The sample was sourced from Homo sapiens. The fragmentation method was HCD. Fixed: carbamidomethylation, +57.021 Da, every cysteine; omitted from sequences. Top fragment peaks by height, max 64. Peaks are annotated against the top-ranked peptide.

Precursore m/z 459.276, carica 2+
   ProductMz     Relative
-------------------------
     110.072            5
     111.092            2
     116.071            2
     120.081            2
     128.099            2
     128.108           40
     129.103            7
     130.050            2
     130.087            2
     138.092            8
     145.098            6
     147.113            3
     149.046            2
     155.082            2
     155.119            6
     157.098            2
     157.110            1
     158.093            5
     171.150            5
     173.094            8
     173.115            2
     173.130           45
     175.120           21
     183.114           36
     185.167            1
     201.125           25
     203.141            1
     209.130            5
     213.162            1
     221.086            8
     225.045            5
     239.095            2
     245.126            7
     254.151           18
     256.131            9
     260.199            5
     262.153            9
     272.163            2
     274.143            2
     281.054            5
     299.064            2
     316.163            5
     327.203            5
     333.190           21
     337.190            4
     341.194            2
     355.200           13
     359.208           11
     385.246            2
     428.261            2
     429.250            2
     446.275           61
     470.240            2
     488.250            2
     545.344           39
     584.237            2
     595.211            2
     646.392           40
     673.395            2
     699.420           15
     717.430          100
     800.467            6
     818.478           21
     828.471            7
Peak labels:
ion	m/z
TA-CO internal	145.098
TA-H2O internal	155.082
y1-H2O	157.110
y1-NH3	158.093
TA internal	173.094
a2	173.130
y1	175.120
b2-H2O	183.114
VL-CO internal	185.167
b2	201.125
VL internal	213.162
y2-NH3	245.126
b3-H2O	254.151
TAT-H2O internal	256.131
y2	262.153
b3	272.163
TAT internal	274.143
y3-NH3	316.163
y3	333.190
b4-H2O	355.200
ATVL internal	385.246
y4-H2O	428.261
y4-NH3	429.250
y4	446.275
y5	545.344
y6	646.392
y7-H2O	699.420
y7	717.430
y8-H2O	800.467
y8	818.478
Top hit: VTATVLASR (prob. 0.99)
Matched intensity: 77%
Cleavages seen: 8 of 8
Protein match: Intercellular adhesion molecule 3 (ICAM3, P32942)
Residues: 173-181
Species: Homo sapiens
Order not fixed by the main ion series: none